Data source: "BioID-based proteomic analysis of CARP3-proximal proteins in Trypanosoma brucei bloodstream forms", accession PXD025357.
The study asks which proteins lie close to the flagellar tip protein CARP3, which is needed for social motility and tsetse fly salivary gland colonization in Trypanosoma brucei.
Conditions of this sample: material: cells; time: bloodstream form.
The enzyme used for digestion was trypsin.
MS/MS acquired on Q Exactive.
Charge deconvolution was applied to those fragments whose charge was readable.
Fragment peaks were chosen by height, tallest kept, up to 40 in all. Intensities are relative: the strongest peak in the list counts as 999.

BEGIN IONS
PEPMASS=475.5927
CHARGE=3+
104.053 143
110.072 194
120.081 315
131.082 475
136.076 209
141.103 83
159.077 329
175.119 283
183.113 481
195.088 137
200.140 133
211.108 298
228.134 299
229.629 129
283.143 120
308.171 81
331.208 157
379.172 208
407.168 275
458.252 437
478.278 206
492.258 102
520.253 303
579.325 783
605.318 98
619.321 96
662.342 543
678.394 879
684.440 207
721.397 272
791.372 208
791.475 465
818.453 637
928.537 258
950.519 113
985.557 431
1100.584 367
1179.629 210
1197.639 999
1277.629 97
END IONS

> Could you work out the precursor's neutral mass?
It is 1423.756 Da, since (m/z − 1.00728) × 3 gives that value.

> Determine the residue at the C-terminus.
R (arginine).

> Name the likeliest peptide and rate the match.
LNPDGHLVTFGVR [almost certain, 99%]

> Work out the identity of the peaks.
y(1)	175.119
y(3)	331.208
y(4)	478.278
y(5)	579.325
y(6)	678.394
y(7)	791.475
y(8)	928.537
y(9)	985.557
y(10)	1100.584
y(11)	1197.639
b(2)	228.134
y(11)-H2O	1179.629
b(2)-NH3	211.108
a(2)	200.140
internal GH	195.088
internal GHL	308.171
internal PDGH	407.168
internal PDGHL	520.253
internal PDGHLV	619.321
imm. H	110.072
imm. F	120.081

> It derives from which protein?
Flagellar attachment zone protein 1 conserved domain-containing protein (1F7.250, Q586D0), residues 1591 to 1603.

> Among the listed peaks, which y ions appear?
y1, y3, y4, y5, y6, y7, y8, y9, y10 and y11.

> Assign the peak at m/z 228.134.
The annotation at m/z 228.134 is b(2), which stands for the first 2 residues (LN), charge 1+.

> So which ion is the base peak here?
The signal at m/z 1197.639 is annotated y(11): the last 11 residues (PDGHLVTFGVR), charge 1+.